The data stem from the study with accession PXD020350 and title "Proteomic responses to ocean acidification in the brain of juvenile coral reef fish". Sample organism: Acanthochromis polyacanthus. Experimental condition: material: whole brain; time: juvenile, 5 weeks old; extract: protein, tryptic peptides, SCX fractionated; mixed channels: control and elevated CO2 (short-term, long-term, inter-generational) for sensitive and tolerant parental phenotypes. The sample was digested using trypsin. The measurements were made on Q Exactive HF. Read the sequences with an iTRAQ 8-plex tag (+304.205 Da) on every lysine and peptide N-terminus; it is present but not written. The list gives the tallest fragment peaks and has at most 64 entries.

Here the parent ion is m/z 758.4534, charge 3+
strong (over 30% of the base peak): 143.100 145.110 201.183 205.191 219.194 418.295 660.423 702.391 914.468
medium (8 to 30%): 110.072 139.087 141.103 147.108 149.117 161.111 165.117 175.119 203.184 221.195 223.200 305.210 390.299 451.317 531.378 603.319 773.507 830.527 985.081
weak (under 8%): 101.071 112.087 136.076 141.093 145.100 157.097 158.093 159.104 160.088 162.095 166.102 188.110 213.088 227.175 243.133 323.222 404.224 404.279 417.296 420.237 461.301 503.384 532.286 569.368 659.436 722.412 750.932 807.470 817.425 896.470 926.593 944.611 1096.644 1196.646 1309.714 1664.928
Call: LLELGPKPDVAQQTR
Posterior probability: 99%
Modified residues: only the fixed ones | Calculated mass: 2272.3364 Da | From protein: Coatomer subunit alpha (A0A3Q1EP41) | Order not fixed by the main ion series: P6-K7, Q13-T14
What each peak is: 101.071 (Q immonium), 112.087 (R-NH3 immonium), 158.093 (y1-NH3), 175.119 (y1), 305.210 (cleaved tag), 390.299 (a1), 404.224 (y3), 418.295 (b1), 503.384 (a2), 531.378 (b2), 532.286 (y4), 603.319 (y5), 660.423 (b3), 702.391 (y6), 722.412 (y10(2+)), 750.932 (y11(2+)), 773.507 (b4), 807.470 (y12(2+)), 817.425 (y7), 830.527 (b5), 896.470 (y8-H2O), 914.468 (y8)